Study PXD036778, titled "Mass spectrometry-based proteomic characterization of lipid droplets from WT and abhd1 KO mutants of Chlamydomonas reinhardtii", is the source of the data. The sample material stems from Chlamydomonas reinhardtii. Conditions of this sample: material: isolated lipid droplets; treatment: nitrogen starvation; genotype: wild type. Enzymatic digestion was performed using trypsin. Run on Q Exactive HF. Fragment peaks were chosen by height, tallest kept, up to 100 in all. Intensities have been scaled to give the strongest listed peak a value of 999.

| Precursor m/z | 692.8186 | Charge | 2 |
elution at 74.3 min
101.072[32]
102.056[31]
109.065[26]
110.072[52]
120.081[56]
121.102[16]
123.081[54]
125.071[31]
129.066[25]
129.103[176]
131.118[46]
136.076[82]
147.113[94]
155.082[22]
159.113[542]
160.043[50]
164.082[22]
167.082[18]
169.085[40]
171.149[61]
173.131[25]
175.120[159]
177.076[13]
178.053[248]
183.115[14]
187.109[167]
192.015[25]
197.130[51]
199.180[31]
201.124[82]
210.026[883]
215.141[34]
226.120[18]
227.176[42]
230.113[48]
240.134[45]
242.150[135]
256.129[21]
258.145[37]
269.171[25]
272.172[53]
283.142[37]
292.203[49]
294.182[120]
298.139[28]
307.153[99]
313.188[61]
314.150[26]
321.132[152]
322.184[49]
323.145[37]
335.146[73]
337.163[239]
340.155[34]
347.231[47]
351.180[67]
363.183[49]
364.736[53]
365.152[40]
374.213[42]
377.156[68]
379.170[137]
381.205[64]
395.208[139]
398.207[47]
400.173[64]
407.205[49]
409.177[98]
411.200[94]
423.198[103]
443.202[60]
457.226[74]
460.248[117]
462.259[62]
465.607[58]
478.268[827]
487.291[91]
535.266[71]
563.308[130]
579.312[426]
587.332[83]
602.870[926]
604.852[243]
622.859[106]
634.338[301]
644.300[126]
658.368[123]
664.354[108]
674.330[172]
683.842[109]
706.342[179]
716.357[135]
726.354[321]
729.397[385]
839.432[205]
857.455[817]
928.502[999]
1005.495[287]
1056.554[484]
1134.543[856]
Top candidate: SVEDDLM[+15.9949]TPSFK
ID confidence: 0.99
Lower-ranked matches: none found
Chemical formula: C59H93N13O23S | Error: -0.1 ppm | Share of listed intensity explained: 23% | Backbone bonds with an ion: 7 of 11 | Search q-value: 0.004 | Protein match: Long-chain-fatty-acid--CoA ligase (CHLRE_13g566650v5, A0A2K3CZB0) | Position in protein: 644-655 | Neutral mass: 1383.623 Da | Order not fixed by the main ion series: S1-V2, E3-D5, P9-S10
Fragment assignments: 102.056 is immonium E | 120.081 is immonium F | 129.103 is y1-H2O | 147.113 is y1 | 159.113 is a2 | 187.109 is b2 | 294.182 is y2 | 298.139 is b3-H2O | 460.248 is y4-H2O | 478.268 is y4 | 579.312 is y5 | 726.354 is y6 | 839.432 is y7 | 1005.495 is y9-CH4SO